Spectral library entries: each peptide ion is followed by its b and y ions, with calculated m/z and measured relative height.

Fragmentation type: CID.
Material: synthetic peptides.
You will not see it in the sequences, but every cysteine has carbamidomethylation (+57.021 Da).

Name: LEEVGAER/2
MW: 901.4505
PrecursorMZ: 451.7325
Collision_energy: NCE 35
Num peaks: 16
175.12 20 y1
216.61 20 y4²⁺
243.13 460 b2
304.16 40 y2
330.67 10 y6²⁺
372.18 200 b3
375.20 50 y3
395.19 10 y7²⁺
432.22 490 y4
471.24 140 b4
528.27 20 b5
531.29 300 y5
599.30 20 b6
660.33 999 y6
728.35 10 b7
789.37 70 y7

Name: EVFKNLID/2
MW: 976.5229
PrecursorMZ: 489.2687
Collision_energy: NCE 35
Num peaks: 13
229.12 139 b2
247.13 250 y2
301.68 28 y5²⁺
360.21 55 y3
366.21 111 b6²⁺
375.21 111 y6²⁺
422.75 999 b7²⁺
474.26 222 y4
504.28 28 b4
602.35 139 y5
731.41 333 b6
749.42 333 y6
844.49 222 b7

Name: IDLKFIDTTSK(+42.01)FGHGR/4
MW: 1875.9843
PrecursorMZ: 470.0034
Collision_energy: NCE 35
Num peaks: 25
229.12 110 b2
232.14 10 y2
287.15 10 y5²⁺
311.16 20 y8³⁺
342.20 10 b3
344.85 40 y9³⁺
365.73 20 b6²⁺
372.20 50 y6²⁺
383.19 10 y10³⁺
415.72 210 y7²⁺
423.24 90 b7²⁺
426.22 30 y4
435.57 10 b11³⁺
512.60 80 y13³⁺
516.76 210 y9²⁺
524.29 10 b9²⁺
550.30 939 y14³⁺
573.29 30 y5
574.28 110 y10²⁺
588.64 999 y15³⁺
617.37 40 b5
630.82 20 y11²⁺
704.35 80 y12²⁺
730.45 20 b6
845.48 20 b7

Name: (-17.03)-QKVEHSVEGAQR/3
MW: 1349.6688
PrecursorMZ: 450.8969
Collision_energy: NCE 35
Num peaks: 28
175.12 130 y1
187.61 60 y3²⁺
216.12 10 y4²⁺
240.13 170 b2
280.64 30 y5²⁺
303.18 280 y2
330.18 50 y6²⁺
339.20 110 b3
346.67 280 b6²⁺
373.69 270 y7²⁺
374.21 240 y3
396.21 310 b7²⁺
431.24 899 y4
442.22 769 y8²⁺
460.73 140 b8²⁺
468.25 40 b4
489.24 240 b9²⁺
506.74 190 y9²⁺
524.76 100 b10²⁺
556.28 749 y10²⁺
560.28 999 y5
588.79 70 b11²⁺
605.30 200 b5
620.33 160 y11²⁺
659.35 190 y6
692.34 90 b6
746.38 100 y7
791.40 60 b7

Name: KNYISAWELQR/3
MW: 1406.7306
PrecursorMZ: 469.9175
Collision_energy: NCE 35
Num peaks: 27
175.12 130 y1
208.63 70 y3²⁺
243.15 20 b2
273.16 80 y4²⁺
303.18 400 y2
339.18 40 b6²⁺
366.20 659 y5²⁺
401.71 140 y6²⁺
406.21 90 b3
416.26 999 y3
432.22 509 b7²⁺
445.23 130 y7²⁺
496.75 559 b8²⁺
501.77 20 y8²⁺
519.29 230 b4
545.30 869 y4
553.29 200 b9²⁺
583.30 60 y9²⁺
606.32 170 b5
617.32 300 b10²⁺
640.33 100 y10²⁺
677.36 729 b6
731.38 270 y5
802.42 30 y6
863.44 190 b7
889.45 10 y7
992.48 90 b8

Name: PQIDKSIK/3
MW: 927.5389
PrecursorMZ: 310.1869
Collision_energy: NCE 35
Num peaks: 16
147.11 500 y1
174.12 136 y3²⁺
226.12 818 b2
238.17 818 y4²⁺
260.20 182 y2
291.67 454 b5²⁺
295.68 136 y5²⁺
335.18 91 b6²⁺
339.20 363 b3
347.23 999 y3
352.22 681 y6²⁺
391.72 363 b7²⁺
416.25 590 y7²⁺
454.23 863 b4
475.32 91 y4
582.32 91 b5

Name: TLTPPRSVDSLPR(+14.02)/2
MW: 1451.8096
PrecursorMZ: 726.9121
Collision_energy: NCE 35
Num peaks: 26
286.19 70 y2
316.19 10 b3
333.70 20 b6²⁺
399.27 20 y3
413.24 10 b4
472.27 20 y8²⁺
486.30 849 y4
520.80 30 y9²⁺
527.78 20 b10²⁺
569.32 130 y10²⁺
584.32 30 b11²⁺
601.33 10 y5
619.85 40 y11²⁺
632.85 30 b12²⁺
666.39 20 b6
676.39 40 y12²⁺
700.40 30 y6
753.43 10 b7
787.43 30 y7
852.49 30 b8
967.52 999 b9
1040.58 20 y9
1054.55 40 b10
1137.64 20 y10
1167.64 150 b11
1264.69 50 b12

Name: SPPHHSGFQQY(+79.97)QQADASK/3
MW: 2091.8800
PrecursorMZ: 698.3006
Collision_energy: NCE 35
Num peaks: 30
234.14 20 y2
305.18 80 y3
419.20 20 b4
420.21 70 y4
424.20 20 b8²⁺
488.23 60 b9²⁺
491.25 110 y5
552.25 120 b10²⁺
556.26 50 b5
559.73 80 y9²⁺
619.30 140 y6
623.76 80 y10²⁺
643.29 40 b6
673.77 140 b11²⁺
725.80 20 y12²⁺
737.80 90 b12²⁺
747.36 90 y7
769.32 60 y13²⁺
801.83 110 b13²⁺
837.85 130 y14²⁺
847.38 120 b8
894.86 210 b15²⁺
906.38 190 y15²⁺
930.38 90 b16²⁺
954.90 999 y16²⁺
973.89 60 b17²⁺
975.44 110 b9
990.39 150 y8
1103.50 20 b10
1118.45 40 y9

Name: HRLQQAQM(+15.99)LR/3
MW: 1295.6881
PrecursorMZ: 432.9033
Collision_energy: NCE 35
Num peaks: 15
175.12 333 y1
268.16 333 b4²⁺
288.20 111 y2
294.17 333 b2
332.19 777 b5²⁺
367.71 999 b6²⁺
407.25 444 b3
502.27 111 y8²⁺
505.25 222 b8²⁺
535.31 333 b4
561.80 222 b9²⁺
563.30 999 y4
580.32 555 y9²⁺
634.33 444 y5
762.39 222 y6